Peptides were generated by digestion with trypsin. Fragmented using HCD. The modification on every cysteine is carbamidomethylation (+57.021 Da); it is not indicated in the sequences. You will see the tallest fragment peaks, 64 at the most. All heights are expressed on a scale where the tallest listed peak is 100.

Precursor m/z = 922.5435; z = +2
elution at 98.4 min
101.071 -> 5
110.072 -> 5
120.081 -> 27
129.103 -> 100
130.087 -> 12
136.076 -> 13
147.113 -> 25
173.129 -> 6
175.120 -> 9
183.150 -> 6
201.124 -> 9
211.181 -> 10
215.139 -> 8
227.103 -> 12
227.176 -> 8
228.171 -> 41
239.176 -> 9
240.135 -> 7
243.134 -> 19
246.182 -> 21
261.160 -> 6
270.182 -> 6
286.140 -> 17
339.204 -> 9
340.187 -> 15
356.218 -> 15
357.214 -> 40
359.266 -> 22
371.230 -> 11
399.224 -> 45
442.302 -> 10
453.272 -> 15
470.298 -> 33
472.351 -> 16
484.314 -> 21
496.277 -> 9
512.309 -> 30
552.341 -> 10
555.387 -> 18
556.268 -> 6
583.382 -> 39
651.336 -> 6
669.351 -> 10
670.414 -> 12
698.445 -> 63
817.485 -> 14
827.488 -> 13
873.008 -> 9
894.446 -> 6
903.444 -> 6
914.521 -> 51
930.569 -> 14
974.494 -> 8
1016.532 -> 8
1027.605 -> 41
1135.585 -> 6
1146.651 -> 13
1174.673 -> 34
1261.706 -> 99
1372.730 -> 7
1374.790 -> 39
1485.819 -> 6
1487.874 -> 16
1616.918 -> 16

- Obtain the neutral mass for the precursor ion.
  Applying (m/z − 1.00728) × 2 yields 1843.072 Da.

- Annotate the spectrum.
    147.113 y1
  246.182 y2
  359.266 y3
  472.351 y4
  698.445 y6
  827.488 y7
  914.521 y8
  1027.605 y9
  1174.673 y10
  1261.706 y11
  1374.790 y12
  1487.874 y13
  1616.918 y14
  873.008 y15++
  228.171 b2
  357.214 b3
  470.298 b4
  583.382 b5
  670.414 b6
  817.485 b7
  930.569 b8
  1146.651 b10
  1372.730 b12
  1485.819 b13
  129.103 y1-H2O
  130.087 y1-NH3
  339.204 b3-H2O
  340.187 b3-NH3
  453.272 b4-NH3
  442.302 a4
  555.387 a5
  173.129 internal IS-CO
  201.124 internal IS
  215.139 internal EL-CO
  227.103 internal EP
  227.176 internal LI
  243.134 internal EL
  261.160 internal FL
  356.218 internal ELI
  371.230 internal KEL
  484.314 internal KELI
  552.341 internal PEILV
  120.081 imm(F)

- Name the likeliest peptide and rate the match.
  #1 VKELISFLSEPEILVK 99%

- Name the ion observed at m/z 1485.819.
  The peak at m/z 1485.819 is the ion b13, which here means the first 13 residues (VKELISFLSEPEI), charge 1+.